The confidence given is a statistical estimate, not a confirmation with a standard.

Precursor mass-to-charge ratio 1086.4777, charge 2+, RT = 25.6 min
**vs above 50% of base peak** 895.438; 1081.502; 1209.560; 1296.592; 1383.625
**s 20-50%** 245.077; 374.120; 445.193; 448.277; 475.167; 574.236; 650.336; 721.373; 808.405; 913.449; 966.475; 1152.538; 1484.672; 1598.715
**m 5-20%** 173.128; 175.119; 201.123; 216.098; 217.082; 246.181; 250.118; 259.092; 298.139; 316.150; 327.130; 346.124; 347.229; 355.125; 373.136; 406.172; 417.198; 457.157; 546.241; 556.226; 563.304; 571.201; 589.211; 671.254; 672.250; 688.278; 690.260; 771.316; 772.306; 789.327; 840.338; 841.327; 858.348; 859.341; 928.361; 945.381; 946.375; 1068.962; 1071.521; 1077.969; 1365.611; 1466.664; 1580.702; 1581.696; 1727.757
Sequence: VTDEENTSSGADASSASDTTVK (0.99)
Monoisotopic mass: 2170.9350 Da
Mass error: +2.7 ppm
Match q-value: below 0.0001
Neutral mass: 2170.941 Da
Assignments: {"a2": 173.128, "b2": 201.123, "internal-NT": 216.098, "internal-TD": 217.082, "internal-DE": 245.077, "y2": 246.181, "internal-EE": 259.092, "b3-H2O": 298.139, "b3": 316.150, "internal-TDE": 346.124, "y3": 347.229, "internal-EEN-H2O": 355.125, "internal-EEN": 373.136, "internal-DEE": 374.120, "a4": 417.198, "b4": 445.193, "y4": 448.277, "internal-TDEE": 475.167, "a5": 546.241, "b5-H2O": 556.226, "y5": 563.304, "b5": 574.236, "y6": 650.336, "b6-NH3": 671.254, "b6": 688.278, "y7": 721.373, "b7-H2O": 771.316, "b7-NH3": 772.306, "b7": 789.327, "y8": 808.405, "b8-H2O": 858.348, "y9": 895.438, "b9-H2O": 945.381, "y10": 966.475, "prec-NH3^2": 1077.969, "y11": 1081.502, "y12": 1152.538, "y13": 1209.560, "y14": 1296.592, "y15-H2O": 1365.611, "y15": 1383.625, "y16-H2O": 1466.664, "y16": 1484.672, "y17-H2O": 1580.702, "y17-NH3": 1581.696, "y17": 1598.715, "y18": 1727.757}

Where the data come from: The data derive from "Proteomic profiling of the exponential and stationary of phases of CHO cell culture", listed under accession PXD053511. Sample source (organism): Cricetulus griseus. Conditions of this sample: strain: CHO-K1GS (non-antibody producing); material: cell pellet; medium: CD FortiCHO with 4 mM L-glutamine; treatment: cycloheximide before harvest; dose: 100 µg/ml for 5 min; time: 96 h (exponential phase). Digested with trypsin. Acquired on Orbitrap Eclipse with HCD.